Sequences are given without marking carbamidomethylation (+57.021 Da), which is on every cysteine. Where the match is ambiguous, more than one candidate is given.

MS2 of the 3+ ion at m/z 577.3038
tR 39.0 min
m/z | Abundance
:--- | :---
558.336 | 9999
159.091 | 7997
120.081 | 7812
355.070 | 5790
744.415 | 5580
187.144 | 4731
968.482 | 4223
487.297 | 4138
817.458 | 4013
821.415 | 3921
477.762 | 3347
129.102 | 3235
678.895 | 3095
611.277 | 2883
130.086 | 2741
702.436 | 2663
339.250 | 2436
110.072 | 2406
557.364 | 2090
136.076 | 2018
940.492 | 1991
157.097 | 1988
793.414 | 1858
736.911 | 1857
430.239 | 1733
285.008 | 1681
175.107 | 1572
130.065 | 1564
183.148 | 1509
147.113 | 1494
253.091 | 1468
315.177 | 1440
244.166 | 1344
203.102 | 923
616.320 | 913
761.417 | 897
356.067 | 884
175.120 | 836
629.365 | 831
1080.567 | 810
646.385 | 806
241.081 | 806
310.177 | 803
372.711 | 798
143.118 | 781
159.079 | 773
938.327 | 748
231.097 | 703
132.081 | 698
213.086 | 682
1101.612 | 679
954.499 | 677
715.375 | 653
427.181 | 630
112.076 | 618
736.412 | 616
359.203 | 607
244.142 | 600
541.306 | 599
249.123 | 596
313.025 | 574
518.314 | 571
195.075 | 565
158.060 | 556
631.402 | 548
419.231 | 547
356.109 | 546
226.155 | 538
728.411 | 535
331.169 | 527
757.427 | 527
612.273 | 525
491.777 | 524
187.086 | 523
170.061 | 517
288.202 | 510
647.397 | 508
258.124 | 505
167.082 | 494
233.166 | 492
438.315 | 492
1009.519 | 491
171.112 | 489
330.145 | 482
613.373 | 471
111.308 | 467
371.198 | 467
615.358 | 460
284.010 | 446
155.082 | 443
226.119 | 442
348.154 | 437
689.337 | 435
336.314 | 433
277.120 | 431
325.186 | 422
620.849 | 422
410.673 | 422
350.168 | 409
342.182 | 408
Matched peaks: 147.113 is y_1 | 244.166 is y_2 | 487.297 is y_4 | 558.336 is y_5 | 744.415 is y_6 | 372.711 is y_6++ | 1101.612 is y_9 | 629.365 is y_10++ | 678.895 is y_11++ | 736.412 is y_12++ | 129.102 is y_1-H2O | 130.086 is y_1-NH3 | 226.155 is y_2-H2O | 541.306 is y_5-NH3 | 620.849 is y_10-NH3++ | 241.081 is b_2-H2O | 356.109 is b_3-H2O | 611.277 is b_5-H2O | 821.415 is b_7-H2O | 968.482 is b_8-H2O | 231.097 is a_2 | 244.142 is SR internal | 258.124 is WA internal | 315.177 is ASR internal | 120.081 is immonium F | 159.091 is immonium W
Peptide candidates:
- EEDVRPIFWASRPK [99%]
PTMs: none; Calculated mass: 1728.8948 Da; Precursor error: -3.0 ppm; Backbone bonds with an ion: 9 of 13; Source protein: Methylenetetrahydrofolate reductase (NADPH) (MTHFR, P42898); Residues: 359-372; Protein's organism: Homo sapiens

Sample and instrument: The sample was obtained from Homo sapiens. Digested with trypsin. Precursors were fragmented using HCD.